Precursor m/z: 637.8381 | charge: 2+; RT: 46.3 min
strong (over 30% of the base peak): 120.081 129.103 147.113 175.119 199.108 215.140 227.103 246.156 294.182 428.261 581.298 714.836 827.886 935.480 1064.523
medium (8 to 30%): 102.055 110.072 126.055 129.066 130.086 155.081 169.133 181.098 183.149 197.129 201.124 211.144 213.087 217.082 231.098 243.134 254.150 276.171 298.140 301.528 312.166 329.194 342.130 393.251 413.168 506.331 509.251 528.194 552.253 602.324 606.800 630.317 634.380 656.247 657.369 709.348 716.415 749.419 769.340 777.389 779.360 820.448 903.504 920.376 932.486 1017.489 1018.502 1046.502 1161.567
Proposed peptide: LPEDADQLVFK, probability 99%
Formula: C58H91N13O19 | Mass error: +4.9 ppm | Intensity explained: 41% | Backbone bonds with an ion: 10 of 10 | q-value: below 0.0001 | From protein: YcnI family protein (OGH68_18250, A0ABY6I8G4) | Protein positions: 132-142 | Measured neutral mass: 1273.662 Da | Residues the ladder does not order: none
Identified fragments:
102.055: imm. E
120.081: imm. F
129.103: y1-H2O
130.086: y1-NH3
147.113: y1
183.149: a2
211.144: b2
276.171: y2-H2O
294.182: y2
342.130: internal PED
393.251: y3
413.168: internal PEDA
506.331: y4
528.194: internal PEDAD
581.298: y10²⁺
634.380: y5
656.247: internal PEDADQ
749.419: y6
769.340: b7
820.448: y7
935.480: y8
1046.502: y9-H2O
1064.523: y9
1161.567: y10

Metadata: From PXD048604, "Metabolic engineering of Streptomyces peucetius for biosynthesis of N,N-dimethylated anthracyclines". The sample analysed here came from Streptomyces peucetius subsp. caesius. Enzymatic digestion was performed using trypsin. Instrument = Q Exactive HF; fragmentation = HCD.